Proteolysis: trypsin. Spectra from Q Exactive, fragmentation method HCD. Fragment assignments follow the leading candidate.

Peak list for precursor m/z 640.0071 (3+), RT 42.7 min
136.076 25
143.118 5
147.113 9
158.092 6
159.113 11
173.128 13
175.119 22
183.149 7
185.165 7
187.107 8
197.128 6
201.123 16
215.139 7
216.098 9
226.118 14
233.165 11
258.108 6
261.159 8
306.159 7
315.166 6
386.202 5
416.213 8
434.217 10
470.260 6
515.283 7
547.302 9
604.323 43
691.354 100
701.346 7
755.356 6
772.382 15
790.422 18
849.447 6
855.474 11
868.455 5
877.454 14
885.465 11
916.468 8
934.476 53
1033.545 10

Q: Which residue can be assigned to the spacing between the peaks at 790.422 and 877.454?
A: Gap 87.032: serine (S), residue mass 87.032.

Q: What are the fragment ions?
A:
175.119	y(1)
306.159	y(2)
434.217	y(3)
547.302	y(4)
604.323	y(5)
691.354	y(6)
790.422	y(7)
877.454	y(8)
934.476	y(9)
1033.545	y(10)
201.123	b(2)
416.213	b(4)
515.283	b(5)
701.346	b(7)
772.382	b(8)
885.465	b(9)
158.092	y(1)-NH3
916.468	y(9)-H2O
755.356	b(8)-NH3
173.128	a(2)
159.113	int. SV-CO
187.107	int. SV
216.098	int. TN
258.108	int. ADA
315.166	int. TNV
386.202	int. TNVA

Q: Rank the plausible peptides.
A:
1. VTTNVADALVGSVSGLQMR (very strong)

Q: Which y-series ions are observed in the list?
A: y1, y2, y3, y4, y5, y6, y7, y8, y9 and y10.

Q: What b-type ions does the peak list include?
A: b2, b4, b5, b7, b8 and b9.

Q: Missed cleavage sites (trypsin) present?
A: No missed cleavages.

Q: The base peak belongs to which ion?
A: Ion y(6) is the peak at m/z 691.354: the last 6 residues (SGLQMR), charge 1+.